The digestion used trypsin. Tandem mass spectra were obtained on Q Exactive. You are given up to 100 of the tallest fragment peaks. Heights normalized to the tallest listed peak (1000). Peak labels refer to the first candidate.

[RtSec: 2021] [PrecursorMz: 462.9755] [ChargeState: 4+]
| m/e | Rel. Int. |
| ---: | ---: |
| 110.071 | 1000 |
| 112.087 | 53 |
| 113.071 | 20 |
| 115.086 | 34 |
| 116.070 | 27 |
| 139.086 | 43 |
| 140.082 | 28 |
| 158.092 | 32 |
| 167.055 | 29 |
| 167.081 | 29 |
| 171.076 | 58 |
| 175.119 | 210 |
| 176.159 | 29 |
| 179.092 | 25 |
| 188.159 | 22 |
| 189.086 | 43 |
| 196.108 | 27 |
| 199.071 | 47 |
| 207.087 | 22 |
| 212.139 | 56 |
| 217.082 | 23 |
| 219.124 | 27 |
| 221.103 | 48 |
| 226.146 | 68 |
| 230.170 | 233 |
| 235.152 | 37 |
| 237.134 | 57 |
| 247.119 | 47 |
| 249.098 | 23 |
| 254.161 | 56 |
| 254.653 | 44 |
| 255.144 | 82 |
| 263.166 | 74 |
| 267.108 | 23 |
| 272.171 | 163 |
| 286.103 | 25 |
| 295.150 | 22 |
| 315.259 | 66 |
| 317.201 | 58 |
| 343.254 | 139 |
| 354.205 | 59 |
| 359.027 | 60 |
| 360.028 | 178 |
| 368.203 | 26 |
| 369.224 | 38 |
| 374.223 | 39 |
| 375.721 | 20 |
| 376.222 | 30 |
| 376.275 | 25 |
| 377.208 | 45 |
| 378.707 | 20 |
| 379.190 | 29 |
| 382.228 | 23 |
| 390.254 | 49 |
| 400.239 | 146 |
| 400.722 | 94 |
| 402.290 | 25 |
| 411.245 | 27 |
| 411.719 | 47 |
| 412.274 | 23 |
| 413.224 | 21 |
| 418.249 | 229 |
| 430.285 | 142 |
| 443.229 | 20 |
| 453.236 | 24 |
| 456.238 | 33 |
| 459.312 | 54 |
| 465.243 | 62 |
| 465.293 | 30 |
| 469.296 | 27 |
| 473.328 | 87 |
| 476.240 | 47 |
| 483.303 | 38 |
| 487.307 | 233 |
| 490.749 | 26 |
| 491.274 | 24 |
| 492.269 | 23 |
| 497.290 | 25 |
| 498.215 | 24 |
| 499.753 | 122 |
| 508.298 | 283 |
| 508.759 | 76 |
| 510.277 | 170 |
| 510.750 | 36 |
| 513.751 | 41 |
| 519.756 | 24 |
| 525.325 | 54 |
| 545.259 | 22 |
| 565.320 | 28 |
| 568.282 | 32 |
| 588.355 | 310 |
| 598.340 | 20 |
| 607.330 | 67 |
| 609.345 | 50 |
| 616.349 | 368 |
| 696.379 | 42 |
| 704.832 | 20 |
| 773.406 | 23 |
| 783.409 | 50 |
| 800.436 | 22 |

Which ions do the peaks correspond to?
175.119 → y1+ +R
272.171 → y2+ +P
525.325 → y4+ +PR
263.166 → y4++
800.436 → y7+ +SST
400.722 → y7++
465.243 → y8++ +E
343.254 → b1+ +[TMT6plex]-L
430.285 → b2+ +S
487.307 → b3+ +G
616.349 → b4+ +E
377.208 → b5++ +H
158.092 → y1-NH3+
254.161 → y2-H2O+
255.144 → y2-NH3+
411.245 → y3-NH3+
508.298 → y4-NH3+
254.653 → y4-NH3++
609.345 → y5-NH3+
696.379 → y6-NH3+
783.409 → y7-NH3+
456.238 → y8-H2O++
499.753 → y9-H3PO4++
568.282 → y10-H3PO4++
704.832 → y13-H3PO4++
412.274 → b2-H2O+
469.296 → b3-H2O+
598.340 → b4-H2O+
368.203 → b5-H2O++
411.719 → b6-H3PO4++
476.240 → b7-H3PO4++
519.756 → b8-H3PO4++
315.259 → a1+
402.290 → a2+
459.312 → a3+
588.355 → a4+
171.076 → internal-ST-H2O
189.086 → internal-ST
199.071 → internal-ES-H2O
217.082 → internal-ES
249.098 → internal-EH-H2O
267.108 → internal-EH
110.071 → Imm-H
112.087 → Imm-R-NH3
230.170 → whole tag

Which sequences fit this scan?
[TMT6plex]-LSGEHS[Phospho]ESSTPRPR
Estimated probability: 99%
Competing matches: none

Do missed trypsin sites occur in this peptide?
Zero.

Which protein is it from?
Pogo transposable element with ZNF domain (POGZ, Q7Z3K3), residues 1359 to 1372.